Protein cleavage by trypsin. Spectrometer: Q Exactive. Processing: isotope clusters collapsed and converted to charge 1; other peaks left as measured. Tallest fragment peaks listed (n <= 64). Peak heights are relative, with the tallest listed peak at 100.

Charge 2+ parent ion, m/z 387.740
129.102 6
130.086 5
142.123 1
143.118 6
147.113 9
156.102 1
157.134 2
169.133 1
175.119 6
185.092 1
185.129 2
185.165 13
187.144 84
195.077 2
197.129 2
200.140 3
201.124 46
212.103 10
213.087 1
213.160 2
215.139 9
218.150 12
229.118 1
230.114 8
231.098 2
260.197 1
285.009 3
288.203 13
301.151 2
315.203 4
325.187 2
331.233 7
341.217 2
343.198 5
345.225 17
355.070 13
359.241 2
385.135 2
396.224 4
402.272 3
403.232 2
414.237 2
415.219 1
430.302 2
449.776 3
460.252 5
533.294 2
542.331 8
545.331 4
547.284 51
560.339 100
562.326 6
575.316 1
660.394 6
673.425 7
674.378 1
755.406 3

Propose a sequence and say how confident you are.
TLGTALAK
Conf.: confident, 99%

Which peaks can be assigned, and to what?
560.339 y6; 187.144 a2; 201.124 y2-NH3; 218.150 y2; 212.103 int. GTA-H2O; 147.113 y1; 215.139 b2; 230.114 int. GTA; 542.331 y6-H2O; 331.233 y3; 673.425 y7; 129.102 y1-H2O; 130.086 y1-NH3; 343.198 int. LGTA; 402.272 y4; 200.140 y2-H2O; 185.129 int. AL; 157.134 int. AL-CO; 197.129 b2-H2O